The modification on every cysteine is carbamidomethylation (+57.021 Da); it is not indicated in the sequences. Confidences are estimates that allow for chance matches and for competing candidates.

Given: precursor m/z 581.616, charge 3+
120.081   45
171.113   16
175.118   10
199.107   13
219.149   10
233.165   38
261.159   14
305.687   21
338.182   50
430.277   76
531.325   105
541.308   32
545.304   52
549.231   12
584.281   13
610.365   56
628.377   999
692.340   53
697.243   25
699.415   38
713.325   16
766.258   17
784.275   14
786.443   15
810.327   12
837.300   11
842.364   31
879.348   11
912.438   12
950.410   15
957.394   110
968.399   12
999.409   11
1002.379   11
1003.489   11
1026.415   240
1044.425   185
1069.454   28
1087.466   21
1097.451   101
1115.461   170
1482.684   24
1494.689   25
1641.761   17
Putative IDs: {"FIGHEEEDSAPTGVVR": 0.99}
Mods: none
Elemental formula: C75H115N21O27
Calculated mass: 1741.8271 Da
Bonds covered: 10 of 15
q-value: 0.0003
Species: Mus musculus
Order not shown by the fragments: F1-I2, G3-E5, G13-V15
What each peak is:
m/z 628.38: y6
m/z 1026.42: b9-H2O
m/z 1044.43: b9
m/z 1115.46: b10
m/z 957.39: b8
m/z 531.33: y5
m/z 1097.45: b10-H2O
m/z 430.28: y4
m/z 610.37: y6-H2O
m/z 120.08: Imm-F
m/z 699.42: y7
m/z 233.17: a2
m/z 842.36: b7
m/z 1482.68: y14
m/z 305.69: y6-H2O 2+
m/z 1087.47: a10
m/z 713.33: b6
m/z 171.11: int(IG)
m/z 786.44: y8
m/z 261.16: b2
m/z 199.11: int(PT)
m/z 584.28: b5
m/z 549.23: b10-H2O 2+
m/z 175.12: y1

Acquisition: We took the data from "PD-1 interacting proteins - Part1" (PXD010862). The material is from Mus musculus. Recorded for this sample: material: CD4+ effector T cells; extract: Strep-Tactin affinity purification of PD-1 complexes. The protease used was trypsin. The mass spectrometer used for acquisition was Orbitrap Fusion Lumos. The peak lists were processed by MaxQuant, which moves fragments of known charge to their 1+ m/z.